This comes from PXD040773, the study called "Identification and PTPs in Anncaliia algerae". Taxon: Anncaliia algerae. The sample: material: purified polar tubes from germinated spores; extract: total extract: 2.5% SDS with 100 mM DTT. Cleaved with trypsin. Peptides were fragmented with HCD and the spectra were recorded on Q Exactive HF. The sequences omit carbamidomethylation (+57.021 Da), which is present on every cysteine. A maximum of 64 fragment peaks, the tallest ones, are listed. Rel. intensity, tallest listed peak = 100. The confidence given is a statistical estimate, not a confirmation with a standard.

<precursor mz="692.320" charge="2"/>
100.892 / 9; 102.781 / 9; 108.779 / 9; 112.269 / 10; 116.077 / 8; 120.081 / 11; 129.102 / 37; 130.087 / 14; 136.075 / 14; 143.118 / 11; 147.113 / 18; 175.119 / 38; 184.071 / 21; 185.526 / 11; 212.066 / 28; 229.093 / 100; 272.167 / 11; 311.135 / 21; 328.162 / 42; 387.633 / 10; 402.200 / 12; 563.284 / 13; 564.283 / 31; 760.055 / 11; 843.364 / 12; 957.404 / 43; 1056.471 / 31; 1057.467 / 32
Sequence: NNVVNYENFDR
How sure: 99%
Competing matches: n/a
Calculated mass: 1382.6215 Da
Explained intensity: 60%
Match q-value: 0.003
Protein: phenylalanine--tRNA ligase (H312_01676, A0A059F0S2)
Location: 299-309
Protein's organism: Anncaliia algerae
Neutral mass: 1382.625 Da
Order taken from the database: Y6-D10
Assigned peaks: 175.12 is y1 | 843.36 is y6 | 957.40 is y7 | 1056.47 is y8 | 229.09 is b2 | 328.16 is b3 | 212.07 is b2-NH3 | 311.14 is b3-NH3 | 120.08 is Imm-F | 136.08 is Imm-Y | 1057.47 is y8 M+1